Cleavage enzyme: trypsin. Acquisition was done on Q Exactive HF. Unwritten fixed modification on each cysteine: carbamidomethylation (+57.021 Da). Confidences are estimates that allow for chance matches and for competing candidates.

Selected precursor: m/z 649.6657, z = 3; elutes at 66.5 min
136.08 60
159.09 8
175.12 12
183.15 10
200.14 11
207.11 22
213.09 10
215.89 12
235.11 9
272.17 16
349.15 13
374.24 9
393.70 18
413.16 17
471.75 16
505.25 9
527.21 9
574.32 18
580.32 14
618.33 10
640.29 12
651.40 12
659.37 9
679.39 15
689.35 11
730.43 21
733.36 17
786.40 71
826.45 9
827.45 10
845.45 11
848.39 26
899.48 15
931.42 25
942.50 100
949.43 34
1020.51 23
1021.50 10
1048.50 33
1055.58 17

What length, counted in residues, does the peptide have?
Number of residues: 17.

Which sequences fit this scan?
{"RYANLDDTVIPDAENLK": "99%"}

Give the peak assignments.
374.24 (y3); 574.32 (y5); 689.35 (y6); 786.40 (y7); 393.70 (y7²⁺); 899.48 (y8); 505.25 (b4); 618.33 (b5); 733.36 (b6); 848.39 (b7); 949.43 (b8); 1048.50 (b9); 931.42 (b8-H2O); 1020.51 (a9); 207.11 (internal-YA-CO); 213.09 (internal-PD); 235.11 (internal-YA); 349.15 (internal-YAN); 413.16 (internal-PDAE); 527.21 (internal-PDAEN); 640.29 (internal-PDAENL); 136.08 (immonium Y)

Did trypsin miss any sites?
Uncut after R1; total 1.

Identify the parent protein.
2,3-bisphosphoglycerate-dependent phosphoglycerate mutase (gpmA, P59161), residues 137 to 153.